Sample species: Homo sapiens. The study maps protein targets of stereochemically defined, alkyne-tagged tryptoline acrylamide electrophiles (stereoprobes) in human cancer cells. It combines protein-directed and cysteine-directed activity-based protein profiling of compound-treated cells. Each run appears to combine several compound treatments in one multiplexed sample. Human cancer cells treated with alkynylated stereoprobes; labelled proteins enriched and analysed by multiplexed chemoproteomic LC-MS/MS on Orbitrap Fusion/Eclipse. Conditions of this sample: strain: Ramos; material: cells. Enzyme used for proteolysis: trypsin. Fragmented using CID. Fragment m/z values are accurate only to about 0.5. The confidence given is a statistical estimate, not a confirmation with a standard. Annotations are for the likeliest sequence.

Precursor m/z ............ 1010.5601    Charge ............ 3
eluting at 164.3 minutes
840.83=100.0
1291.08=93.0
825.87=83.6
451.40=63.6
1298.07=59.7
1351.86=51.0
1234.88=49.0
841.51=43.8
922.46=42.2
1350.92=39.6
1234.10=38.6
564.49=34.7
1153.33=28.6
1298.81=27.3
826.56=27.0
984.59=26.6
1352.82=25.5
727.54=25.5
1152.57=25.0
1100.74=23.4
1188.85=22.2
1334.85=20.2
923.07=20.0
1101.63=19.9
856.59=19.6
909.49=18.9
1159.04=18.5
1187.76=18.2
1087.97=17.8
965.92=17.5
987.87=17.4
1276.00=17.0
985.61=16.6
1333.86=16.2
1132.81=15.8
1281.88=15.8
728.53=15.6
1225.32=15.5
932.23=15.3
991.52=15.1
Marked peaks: 451.40 -> y1, 564.49 -> y2, 727.54 -> y3, 728.53 -> y3 M+1, 840.83 -> y12^2+, 856.59 -> y4, 909.49 -> b17^2+, 922.46 -> y13^2+, 965.92 -> b18^2+, 985.61 -> y5, 1087.97 -> b20^2+, 1100.74 -> y6, 1101.63 -> y6 M+1, 1152.57 -> b21^2+, 1187.76 -> b11, 1234.10 -> b22^2+, 1350.92 -> b12
Proposed sequence: QVEHPLLSGLLYPGLQALDEEYLK(tmtpro)
Estimated confidence: good
Alternatives: nothing close
Mods: a TMTpro tag on K24
Mass error: +4.6 ppm
Share of listed intensity explained: 43%
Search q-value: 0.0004
Organism: Homo sapiens
Observed mass: 3028.658 Da